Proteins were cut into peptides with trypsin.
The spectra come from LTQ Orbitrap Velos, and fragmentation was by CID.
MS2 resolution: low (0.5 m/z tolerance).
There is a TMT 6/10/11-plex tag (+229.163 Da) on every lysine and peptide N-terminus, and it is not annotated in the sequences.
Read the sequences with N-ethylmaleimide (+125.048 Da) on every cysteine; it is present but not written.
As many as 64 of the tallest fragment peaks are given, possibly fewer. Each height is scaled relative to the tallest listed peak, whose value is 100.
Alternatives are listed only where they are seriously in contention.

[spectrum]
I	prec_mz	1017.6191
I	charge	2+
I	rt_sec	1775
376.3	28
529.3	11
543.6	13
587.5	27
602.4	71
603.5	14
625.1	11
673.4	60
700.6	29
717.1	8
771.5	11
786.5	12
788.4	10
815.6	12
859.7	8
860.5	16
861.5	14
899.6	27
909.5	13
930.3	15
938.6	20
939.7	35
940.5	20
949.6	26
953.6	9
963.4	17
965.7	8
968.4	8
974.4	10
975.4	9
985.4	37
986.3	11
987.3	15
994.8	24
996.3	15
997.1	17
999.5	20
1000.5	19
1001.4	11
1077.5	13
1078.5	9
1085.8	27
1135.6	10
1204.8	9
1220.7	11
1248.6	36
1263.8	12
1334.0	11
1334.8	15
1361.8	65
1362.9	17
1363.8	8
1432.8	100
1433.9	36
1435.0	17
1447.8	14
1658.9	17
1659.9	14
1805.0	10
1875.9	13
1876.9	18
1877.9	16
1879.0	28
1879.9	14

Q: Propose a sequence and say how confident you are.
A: KLAQGEYIAPEK
Match probability: 99%

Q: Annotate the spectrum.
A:
- y1, 376.3
- y3, 602.4
- y4, 673.4
- y5, 786.5
- y6, 949.6
- y8, 1135.6
- y9, 1263.8
- y10, 1334.8
- y11, 1447.8
- b1, 587.5
- b2, 700.6
- b3, 771.5
- b4, 899.6
- b6, 1085.8
- b7, 1248.6
- b7 2+, 625.1
- b8, 1361.8
- b9, 1432.8
- b9 2+, 717.1
- b11, 1658.9
- b5-H2O, 938.6
- b5-NH3, 939.7
- y3 13C, 603.5
- b5-NH3 13C, 940.5
- b8 13C, 1362.9
- b9 13C, 1433.9
- b11 13C, 1659.9

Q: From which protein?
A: Long-chain-fatty-acid--CoA ligase 1 (Acsl1, P41216), residues 562 to 573; number of other genes with the same peptide: 1.

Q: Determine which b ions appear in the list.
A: b1, b2, b3, b4, b6, b7, b8, b9 and b11.

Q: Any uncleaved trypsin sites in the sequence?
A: 1 (after K1).